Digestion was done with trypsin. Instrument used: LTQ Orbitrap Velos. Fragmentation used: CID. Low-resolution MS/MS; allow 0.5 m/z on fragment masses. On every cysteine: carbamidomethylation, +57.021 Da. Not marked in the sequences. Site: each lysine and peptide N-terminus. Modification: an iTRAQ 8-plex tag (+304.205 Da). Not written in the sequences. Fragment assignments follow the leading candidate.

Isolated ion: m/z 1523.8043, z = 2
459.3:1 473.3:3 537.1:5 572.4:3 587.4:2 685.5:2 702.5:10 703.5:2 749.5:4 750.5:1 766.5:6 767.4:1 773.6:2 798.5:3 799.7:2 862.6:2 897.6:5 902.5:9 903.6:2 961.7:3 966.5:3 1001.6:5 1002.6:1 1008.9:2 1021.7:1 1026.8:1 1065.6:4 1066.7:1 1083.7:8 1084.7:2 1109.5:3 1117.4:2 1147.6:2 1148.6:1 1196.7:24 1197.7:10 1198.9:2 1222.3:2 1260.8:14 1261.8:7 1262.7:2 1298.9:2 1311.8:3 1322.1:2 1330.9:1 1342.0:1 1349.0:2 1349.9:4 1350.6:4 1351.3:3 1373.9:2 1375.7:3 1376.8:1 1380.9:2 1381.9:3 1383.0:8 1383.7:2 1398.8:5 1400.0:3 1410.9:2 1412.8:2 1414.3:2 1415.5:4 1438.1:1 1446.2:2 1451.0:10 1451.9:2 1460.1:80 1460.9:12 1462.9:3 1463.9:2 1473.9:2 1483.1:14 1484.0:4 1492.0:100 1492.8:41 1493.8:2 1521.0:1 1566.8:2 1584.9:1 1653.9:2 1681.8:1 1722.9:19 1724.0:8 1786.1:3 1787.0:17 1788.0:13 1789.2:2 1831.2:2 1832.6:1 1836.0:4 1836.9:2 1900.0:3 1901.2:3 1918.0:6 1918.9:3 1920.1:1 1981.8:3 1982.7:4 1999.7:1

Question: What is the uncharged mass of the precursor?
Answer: Multiplying (m/z − 1.00728) by 2 gives a neutral mass of 3045.594 Da.

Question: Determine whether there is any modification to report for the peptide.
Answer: Yes, as follows: oxidation on M2 and oxidation on M21.

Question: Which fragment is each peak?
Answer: 537.1 y5; 961.7 y9; 1147.6 y11; 1260.8 y12; 1375.7 y13; 1462.9 y14; 766.5 b4; 966.5 b6; 1065.6 b7; 1787.0 b11; 1900.0 b12; 767.4 b4 13C; 1066.7 b7 13C; 1148.6 y11 13C; 1261.8 y12 13C; 1376.8 y13 13C; 1463.9 y14 13C; 1788.0 b11 13C; 1901.2 b12 13C

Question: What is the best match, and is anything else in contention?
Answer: AM(+15.99)QDAEVSKSDIGEVILVGGM(+15.99)TR
Confidence: 99%

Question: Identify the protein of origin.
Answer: Stress-70 protein, mitochondrial (Hspa9, P48721, Rattus norvegicus), residues 369 to 391 (not unique: other genes encoding it, 1).